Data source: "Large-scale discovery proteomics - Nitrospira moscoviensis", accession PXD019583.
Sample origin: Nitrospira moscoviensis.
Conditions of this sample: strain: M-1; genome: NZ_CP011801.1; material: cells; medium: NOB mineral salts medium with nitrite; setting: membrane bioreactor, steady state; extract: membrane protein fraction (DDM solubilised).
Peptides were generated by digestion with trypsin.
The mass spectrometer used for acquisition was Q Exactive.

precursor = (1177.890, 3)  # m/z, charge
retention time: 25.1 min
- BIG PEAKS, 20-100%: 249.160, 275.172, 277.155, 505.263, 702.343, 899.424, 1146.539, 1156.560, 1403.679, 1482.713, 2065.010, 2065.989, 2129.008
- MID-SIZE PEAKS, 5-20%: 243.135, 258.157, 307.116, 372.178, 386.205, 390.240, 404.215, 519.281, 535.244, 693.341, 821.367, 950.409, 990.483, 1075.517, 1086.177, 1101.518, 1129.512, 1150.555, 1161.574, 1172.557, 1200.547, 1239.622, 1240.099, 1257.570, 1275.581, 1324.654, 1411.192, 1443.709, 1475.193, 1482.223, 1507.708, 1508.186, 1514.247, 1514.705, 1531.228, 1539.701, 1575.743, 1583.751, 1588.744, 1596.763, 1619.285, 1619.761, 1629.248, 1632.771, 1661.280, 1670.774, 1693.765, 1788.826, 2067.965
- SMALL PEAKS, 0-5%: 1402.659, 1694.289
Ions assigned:
275.172  y3
404.215  y4
505.263  y5
821.367  y8
950.409  y9
1146.539  y11
1403.679  y13
702.343  y13++
277.155  b2
390.240  b3
519.281  b4
990.483  b9
2129.008  b20
1629.248  b30++
386.205  y4-H2O
1129.512  y11-NH3
693.341  y13-H2O++
1619.761  y31-NH3++
249.160  a2
1156.560  prec-CH4SO+++
243.135  internal IE
258.157  internal RT
372.178  internal IEE
Putative peptide: YLIEEGGIDRTM(ox)ISAGGYADTRPVESNDTEAGK
Probability: 90%
Calculated mass: 3530.6471 Da; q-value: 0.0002; Protein match: OmpA-like domain-containing protein (NITMOv2_2507, A0A0K2GD97); Position in protein: 458-490; Residues the ladder does not order: Y1-L2, E5-D9, R10-D20, T21-R22, P23-V24, S26-D28, A31-K33